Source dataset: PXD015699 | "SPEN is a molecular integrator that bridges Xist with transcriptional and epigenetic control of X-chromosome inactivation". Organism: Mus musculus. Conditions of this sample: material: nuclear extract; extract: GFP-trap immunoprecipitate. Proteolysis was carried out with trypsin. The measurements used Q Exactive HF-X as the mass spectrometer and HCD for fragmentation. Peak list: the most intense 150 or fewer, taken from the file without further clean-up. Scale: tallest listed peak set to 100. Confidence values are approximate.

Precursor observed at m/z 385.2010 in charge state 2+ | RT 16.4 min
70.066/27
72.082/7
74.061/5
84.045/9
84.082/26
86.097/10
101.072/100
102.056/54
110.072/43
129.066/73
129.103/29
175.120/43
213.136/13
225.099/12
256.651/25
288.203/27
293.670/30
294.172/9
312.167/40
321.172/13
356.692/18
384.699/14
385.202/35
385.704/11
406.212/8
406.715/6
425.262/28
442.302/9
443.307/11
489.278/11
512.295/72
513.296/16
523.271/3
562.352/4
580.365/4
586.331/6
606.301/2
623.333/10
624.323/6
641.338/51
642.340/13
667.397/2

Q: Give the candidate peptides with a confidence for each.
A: GAESHLR [0.99]

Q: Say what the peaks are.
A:
84.045 → E-H2O immonium
86.097 → L/I immonium
101.072 → a2
102.056 → E immonium
110.072 → H immonium
129.066 → b2
175.120 → y1
225.099 → int SH
256.651 → y4 2+
288.203 → y2
312.167 → y5-H2O 2+
321.172 → y5 2+
356.692 → y6 2+
385.202 → parent 2+
385.704 → parent 2+ 13C
425.262 → y3
512.295 → y4
513.296 → y4 13C
623.333 → y5-H2O
641.338 → y5
642.340 → y5 13C